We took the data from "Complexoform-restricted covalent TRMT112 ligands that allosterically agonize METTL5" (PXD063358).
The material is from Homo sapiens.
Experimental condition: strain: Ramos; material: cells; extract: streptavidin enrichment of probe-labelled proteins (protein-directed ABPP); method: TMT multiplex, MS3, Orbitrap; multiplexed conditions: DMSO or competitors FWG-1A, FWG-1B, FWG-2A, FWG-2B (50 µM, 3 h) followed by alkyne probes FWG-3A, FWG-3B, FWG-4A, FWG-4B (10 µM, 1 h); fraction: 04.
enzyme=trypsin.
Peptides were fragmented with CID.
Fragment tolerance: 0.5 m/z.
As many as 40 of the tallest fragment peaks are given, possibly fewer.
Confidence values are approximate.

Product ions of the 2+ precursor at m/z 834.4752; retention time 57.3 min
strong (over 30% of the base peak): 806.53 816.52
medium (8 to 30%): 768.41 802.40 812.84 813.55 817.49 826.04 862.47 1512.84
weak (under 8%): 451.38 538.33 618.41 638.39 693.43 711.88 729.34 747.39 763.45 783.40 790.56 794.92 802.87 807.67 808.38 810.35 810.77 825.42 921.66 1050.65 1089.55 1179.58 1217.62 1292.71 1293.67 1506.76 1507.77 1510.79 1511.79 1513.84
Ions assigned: [(451.38, "y1 +K(+304.21)"), (693.43, "y3 +NQ"), (806.53, "y4 +L"), (921.66, "y5 +D"), (1050.65, "y6 +E"), (1179.58, "y7 +E"), (1292.71, "y8 +L"), (618.41, "b3 +(+304.21)-ALE"), (747.39, "b4 +E"), (862.47, "b5 +D"), (1089.55, "b7 +LN"), (1217.62, "b8 +Q"), (729.34, "b4-H2O"), (825.42, "precursor-H2O++"), (807.67, "y4 iso1"), (1293.67, "y8 iso1")]
Likeliest peptide: (+304.21)-ALEEDLNQK(+304.21)
Confidence: 99%
Modified residues: a TMTpro tag on the N-terminus and a TMTpro tag on K9
Theoretical neutral mass: 1666.9387 Da
Precursor mass error: -1.7 ppm
Matched intensity: 30%
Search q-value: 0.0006
Protein match: Serine/threonine-protein kinase 10 (STK10, O94804)
Residues: 923-931
Protein's organism: Homo sapiens
Observed mass: 1666.936 Da
Residues whose order the peaks leave open: none